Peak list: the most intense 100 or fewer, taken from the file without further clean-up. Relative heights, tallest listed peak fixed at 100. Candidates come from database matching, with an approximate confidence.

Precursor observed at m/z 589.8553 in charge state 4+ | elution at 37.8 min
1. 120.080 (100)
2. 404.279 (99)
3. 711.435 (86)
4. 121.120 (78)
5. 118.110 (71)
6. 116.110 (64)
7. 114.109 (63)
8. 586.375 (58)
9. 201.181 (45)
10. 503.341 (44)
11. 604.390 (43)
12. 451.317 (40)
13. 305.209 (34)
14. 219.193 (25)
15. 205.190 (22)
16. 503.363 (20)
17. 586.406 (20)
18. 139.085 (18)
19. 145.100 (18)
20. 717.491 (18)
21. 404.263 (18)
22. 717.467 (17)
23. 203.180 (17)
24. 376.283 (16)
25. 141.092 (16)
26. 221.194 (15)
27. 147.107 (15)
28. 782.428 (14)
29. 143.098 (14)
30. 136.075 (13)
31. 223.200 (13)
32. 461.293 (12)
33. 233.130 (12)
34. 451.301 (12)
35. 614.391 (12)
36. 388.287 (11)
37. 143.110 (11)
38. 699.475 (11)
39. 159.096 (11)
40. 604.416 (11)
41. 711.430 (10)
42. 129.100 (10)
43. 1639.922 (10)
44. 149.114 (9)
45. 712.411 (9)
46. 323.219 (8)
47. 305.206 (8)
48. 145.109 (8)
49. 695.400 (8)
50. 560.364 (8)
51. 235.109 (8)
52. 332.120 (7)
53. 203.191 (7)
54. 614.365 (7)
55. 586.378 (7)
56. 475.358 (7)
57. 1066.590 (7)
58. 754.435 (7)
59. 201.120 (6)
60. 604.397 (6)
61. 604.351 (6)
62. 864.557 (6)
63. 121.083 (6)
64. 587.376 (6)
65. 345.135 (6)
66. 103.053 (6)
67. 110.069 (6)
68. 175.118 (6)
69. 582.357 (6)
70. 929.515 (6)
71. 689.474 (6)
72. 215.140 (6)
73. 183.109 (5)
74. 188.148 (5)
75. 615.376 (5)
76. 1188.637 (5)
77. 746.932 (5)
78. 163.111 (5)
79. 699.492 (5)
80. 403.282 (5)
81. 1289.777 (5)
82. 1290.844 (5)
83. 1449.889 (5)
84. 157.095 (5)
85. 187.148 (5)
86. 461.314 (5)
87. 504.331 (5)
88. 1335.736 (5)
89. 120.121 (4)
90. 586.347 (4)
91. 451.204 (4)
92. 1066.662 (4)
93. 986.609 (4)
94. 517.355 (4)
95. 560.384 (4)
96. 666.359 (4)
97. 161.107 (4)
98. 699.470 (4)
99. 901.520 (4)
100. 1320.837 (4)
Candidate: (itraq8)-VVTLFSDFK(itraq8)PYK(itraq8)
Probability correct: 0.99
Elemental formula: C92[13C]21H178N23[15N]3O27
Calculated monoisotopic mass: 2355.3970 Da
Precursor error: -2.1 ppm
Backbone bonds with an ion: 9 of 11
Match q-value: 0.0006
Measured neutral mass: 2355.392 Da
Order taken from the database: S6-D7, F8-K9
Marked peaks: {"451.317": "y1", "614.391": "y2", "711.435": "y3", "746.932": "y7^2", "1639.922": "y8", "404.279": "b1", "503.341": "b2", "604.397": "b3", "717.491": "b4", "864.557": "b5", "1066.590": "b7", "586.378": "b3-H2O", "699.470": "b4-H2O", "376.283": "a1", "475.358": "a2", "695.400": "internal DFK(itraq8)", "782.428": "internal SDFK(itraq8)", "136.075": "Y immonium", "114.109": "reporter ion", "116.110": "reporter ion", "118.110": "reporter ion", "120.121": "reporter ion", "121.120": "reporter ion"}

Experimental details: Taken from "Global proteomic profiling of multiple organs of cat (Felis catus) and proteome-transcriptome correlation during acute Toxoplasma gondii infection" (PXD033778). organism=Felis catus. Recorded for this sample: time: 7 days post-infection. The protease here was trypsin. Instrument for these spectra: TripleTOF 5600.